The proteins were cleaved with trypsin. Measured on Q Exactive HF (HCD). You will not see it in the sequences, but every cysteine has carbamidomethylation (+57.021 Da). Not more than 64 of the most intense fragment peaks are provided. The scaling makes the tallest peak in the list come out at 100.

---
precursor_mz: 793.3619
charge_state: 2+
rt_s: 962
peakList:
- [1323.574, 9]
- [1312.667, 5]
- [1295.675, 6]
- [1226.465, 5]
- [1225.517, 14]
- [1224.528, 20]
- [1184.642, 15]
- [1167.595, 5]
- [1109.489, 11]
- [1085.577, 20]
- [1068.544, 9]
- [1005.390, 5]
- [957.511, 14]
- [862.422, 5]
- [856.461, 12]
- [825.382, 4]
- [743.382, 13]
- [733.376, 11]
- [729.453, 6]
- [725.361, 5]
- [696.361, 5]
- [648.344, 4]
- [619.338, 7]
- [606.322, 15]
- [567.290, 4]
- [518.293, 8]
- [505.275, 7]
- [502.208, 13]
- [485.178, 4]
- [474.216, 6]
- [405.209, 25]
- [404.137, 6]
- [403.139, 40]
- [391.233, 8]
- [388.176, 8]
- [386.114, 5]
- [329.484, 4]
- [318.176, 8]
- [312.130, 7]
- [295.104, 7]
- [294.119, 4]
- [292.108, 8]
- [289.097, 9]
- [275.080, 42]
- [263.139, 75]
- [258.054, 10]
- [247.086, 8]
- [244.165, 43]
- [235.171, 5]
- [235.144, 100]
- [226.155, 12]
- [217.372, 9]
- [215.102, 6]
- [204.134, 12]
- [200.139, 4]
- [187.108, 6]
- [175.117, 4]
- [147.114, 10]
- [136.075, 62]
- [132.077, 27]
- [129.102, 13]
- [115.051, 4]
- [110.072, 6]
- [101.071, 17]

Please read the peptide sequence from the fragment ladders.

With m/z 793.3619 and charge 2+, the precursor has a neutral mass of 1584.709 Da.

Start at 19.018 (water plus a proton) and follow the y series from the C-terminus:
y1 147.114: +128.096 = K
y2 204.134: +57.020 = G
y3 318.176: +114.042 = N
y4 405.209: +87.033 = S
y5 518.293: +113.084 = L/I
y6 619.338: +101.045 = T
y7 733.376: +114.038 = N
y8 862.422: +129.046 = E
y10 1109.489: +247.067 = perhaps C(+57.02) + S (order unknown)
y11 1224.528: +115.039 = D
Subtracting the last y ion from MH+: 361.19 = a gap that this step does not resolve

Partial sequence: <361.19>D<247.067>ENTLSNGK. L stands for leucine or isoleucine, which have the same mass.

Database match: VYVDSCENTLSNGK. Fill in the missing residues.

- VYV: calculated 361.200, observed 361.19
- SC(cam): calculated 247.063, observed 247.067
Calculated mass 1584.709 Da; observed 1584.709 Da.

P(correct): 0.99
Fragment assignments: 129.102: y1-H2O | 136.075: imm. Y | 147.114: y1 | 187.108: y2-NH3 | 204.134: y2 | 215.102: int. VD | 235.144: a2 | 263.139: b2 | 318.176: y3 | 388.176: y4-NH3 | 405.209: y4 | 518.293: y5 | 619.338: y6 | 733.376: y7 | 862.422: y8 | 1109.489: y10 | 1224.528: y11 | 1323.574: y12